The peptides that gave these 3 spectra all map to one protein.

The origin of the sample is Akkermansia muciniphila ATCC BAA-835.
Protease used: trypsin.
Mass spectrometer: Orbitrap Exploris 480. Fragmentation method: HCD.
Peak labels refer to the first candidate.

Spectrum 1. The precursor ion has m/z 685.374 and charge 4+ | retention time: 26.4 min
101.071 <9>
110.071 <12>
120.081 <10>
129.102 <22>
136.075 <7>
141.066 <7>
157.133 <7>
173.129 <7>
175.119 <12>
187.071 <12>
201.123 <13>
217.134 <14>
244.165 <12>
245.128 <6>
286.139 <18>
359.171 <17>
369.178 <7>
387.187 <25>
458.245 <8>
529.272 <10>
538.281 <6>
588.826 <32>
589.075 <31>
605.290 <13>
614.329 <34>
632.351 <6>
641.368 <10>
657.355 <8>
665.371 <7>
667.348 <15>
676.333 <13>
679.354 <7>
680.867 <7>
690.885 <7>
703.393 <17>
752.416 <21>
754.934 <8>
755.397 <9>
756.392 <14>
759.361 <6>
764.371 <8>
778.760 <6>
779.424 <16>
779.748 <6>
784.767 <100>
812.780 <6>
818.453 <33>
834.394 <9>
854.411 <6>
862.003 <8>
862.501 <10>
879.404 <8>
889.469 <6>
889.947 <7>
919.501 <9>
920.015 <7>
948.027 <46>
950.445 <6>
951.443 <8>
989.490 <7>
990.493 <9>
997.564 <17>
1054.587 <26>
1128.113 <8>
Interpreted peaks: y1+ +R 175.119; y12++ 690.885; y13++ +K 754.934; y15++ +TI 862.003; y16++ +D 919.501; y17++ +G 948.027; y17+++ 632.351; y18++ +V 997.564; y18+++ 665.371; y19++ +N 1054.587; y19+++ 703.393; y20++ +F 1128.113; y20+++ 752.416; y21+++ +P 784.767; y22+++ +T 818.453; b2+ +AD 187.071; b3+ +V 286.139; b4+ +T 387.187; y5-NH3+ 529.272; b4-H2O+ 369.178; parent-H2O++++ 680.867; internal-VT-CO 173.129; internal-VT 201.123; internal-PF-CO 217.134; internal-PF 245.128; internal-PFN 359.171; Imm-H 110.071; Imm-F 120.081; y15++ isotope 862.501
Call: ADVTPFNVGDTIKVHTRVIEGGKER [99%]

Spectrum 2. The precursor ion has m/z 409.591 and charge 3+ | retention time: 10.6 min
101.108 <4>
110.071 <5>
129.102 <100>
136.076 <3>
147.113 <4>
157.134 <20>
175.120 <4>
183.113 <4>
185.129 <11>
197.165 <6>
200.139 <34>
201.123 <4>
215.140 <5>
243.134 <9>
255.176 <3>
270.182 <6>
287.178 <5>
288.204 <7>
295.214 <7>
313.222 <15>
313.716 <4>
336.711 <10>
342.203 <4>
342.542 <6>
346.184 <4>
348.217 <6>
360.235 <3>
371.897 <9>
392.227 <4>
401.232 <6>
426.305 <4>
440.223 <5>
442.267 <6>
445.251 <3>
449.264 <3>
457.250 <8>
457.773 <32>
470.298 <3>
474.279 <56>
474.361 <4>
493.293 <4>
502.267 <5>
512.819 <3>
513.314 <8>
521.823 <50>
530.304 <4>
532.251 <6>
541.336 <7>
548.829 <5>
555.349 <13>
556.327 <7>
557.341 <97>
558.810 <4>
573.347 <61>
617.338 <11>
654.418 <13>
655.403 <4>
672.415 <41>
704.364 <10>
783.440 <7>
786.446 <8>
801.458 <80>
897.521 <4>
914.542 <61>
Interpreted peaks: y1+ +K 147.113; y3+ +RG 360.235; y4+ +N 474.279; y5+ +V 573.347; y5++ 287.178; y6+ +V 672.415; y6++ 336.711; y7+ +E 801.458; y7++ 401.232; y8+ +I 914.542; y8++ 457.773; y9++ +K 521.823; y9+++ 348.217; y10++ +A 557.341; y10+++ 371.897; b2+ +IA 185.129; b3+ +K 313.222; b4+ +I 426.305; b5+ +E 555.349; b6+ +V 654.418; y1-H2O+ 129.102; y4-NH3+ 457.250; y7-H2O+ 783.440; y7-H2O++ 392.227; y8-NH3+ 897.521; y8-NH3++ 449.264; y9-H2O++ 512.819; y9-NH3++ 513.314; y10-NH3++ 548.829; b3-H2O+ 295.214; a2+ 157.134; internal-AK 200.139; internal-IE-CO 215.140; internal-IE 243.134; internal-IEV 342.203; internal-AKIE 442.267; internal-KIEV 470.298; Imm-K 101.108
Call: IAKIEVVNRGK [99%]

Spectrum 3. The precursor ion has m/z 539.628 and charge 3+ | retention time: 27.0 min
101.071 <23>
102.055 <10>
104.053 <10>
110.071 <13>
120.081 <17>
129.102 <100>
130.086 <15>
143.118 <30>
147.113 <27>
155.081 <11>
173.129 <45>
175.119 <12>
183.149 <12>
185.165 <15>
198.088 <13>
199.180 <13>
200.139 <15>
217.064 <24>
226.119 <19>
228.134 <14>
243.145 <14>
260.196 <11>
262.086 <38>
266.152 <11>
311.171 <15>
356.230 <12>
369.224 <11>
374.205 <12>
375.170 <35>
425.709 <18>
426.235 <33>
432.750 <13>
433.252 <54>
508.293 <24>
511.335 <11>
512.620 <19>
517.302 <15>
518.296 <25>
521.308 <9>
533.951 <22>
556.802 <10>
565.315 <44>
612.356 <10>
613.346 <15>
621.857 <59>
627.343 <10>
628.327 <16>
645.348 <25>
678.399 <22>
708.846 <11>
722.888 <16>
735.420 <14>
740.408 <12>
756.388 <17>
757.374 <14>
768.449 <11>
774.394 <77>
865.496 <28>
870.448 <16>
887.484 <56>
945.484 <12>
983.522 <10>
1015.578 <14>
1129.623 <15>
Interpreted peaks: y1+ +K 147.113; y2+ +L 260.196; y4+ +EQ 517.302; y6+ +EQ 774.394; y7+ +I 887.484; y8+ +K 1015.578; y8++ 508.293; y9+ +N 1129.623; y9++ 565.315; y10++ +I 621.857; y11++ +I 678.399; y12++ +N 735.420; b2+ +M(+15.99)N 262.086; b3+ +I 375.170; y1-H2O+ 129.102; y1-NH3+ 130.086; y5-H2O+ 627.343; y5-NH3+ 628.327; y6-H2O+ 756.388; y6-NH3+ 757.374; y9-NH3++ 556.802; y10-NH3++ 613.346; b2-CH4SO+ 198.088; b3-CH4SO+ 311.171; parent-CH4SO+++ 518.296; parent-NH3+++ 533.951; internal-NI-CO 200.139; internal-NI 228.134; internal-NK 243.145; internal-INK 356.230; Imm-Q 101.071; Imm-E 102.055; Imm-M 104.053
Call: M(+15.99)NIINKIEQEQLK [99%]

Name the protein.
Large ribosomal subunit protein bL19 (rplS, B2UM93).

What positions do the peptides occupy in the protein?
MNIINKIEQEQLK (1-13), ADVTPFNVGDTIKVHTRVIEGGKER (14-38), IAKIEVVNRGK (80-90).

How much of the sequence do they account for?
Of 115 residues, they cover 49 (43%).